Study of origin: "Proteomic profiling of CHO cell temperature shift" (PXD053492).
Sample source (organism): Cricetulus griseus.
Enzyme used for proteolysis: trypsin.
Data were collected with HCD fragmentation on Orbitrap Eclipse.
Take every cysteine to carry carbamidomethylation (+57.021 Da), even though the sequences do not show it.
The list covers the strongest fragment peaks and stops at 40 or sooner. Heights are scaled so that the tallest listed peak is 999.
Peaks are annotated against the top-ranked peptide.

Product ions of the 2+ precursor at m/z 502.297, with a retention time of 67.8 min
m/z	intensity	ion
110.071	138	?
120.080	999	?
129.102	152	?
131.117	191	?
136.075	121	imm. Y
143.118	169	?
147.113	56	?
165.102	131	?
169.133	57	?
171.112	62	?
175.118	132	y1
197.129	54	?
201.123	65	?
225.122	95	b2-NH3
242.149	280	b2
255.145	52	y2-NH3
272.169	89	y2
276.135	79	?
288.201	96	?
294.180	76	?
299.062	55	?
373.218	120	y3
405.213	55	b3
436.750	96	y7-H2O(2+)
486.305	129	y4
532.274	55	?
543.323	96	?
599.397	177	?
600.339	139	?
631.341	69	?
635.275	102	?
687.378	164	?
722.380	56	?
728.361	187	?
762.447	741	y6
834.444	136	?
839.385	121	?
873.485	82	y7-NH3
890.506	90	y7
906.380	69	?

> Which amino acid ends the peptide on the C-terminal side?
That is arginine (R).

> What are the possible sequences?
1) IQYLITPR (prob. 99%)

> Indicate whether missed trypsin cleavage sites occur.
No missed sites.

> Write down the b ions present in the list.
b2 and b3.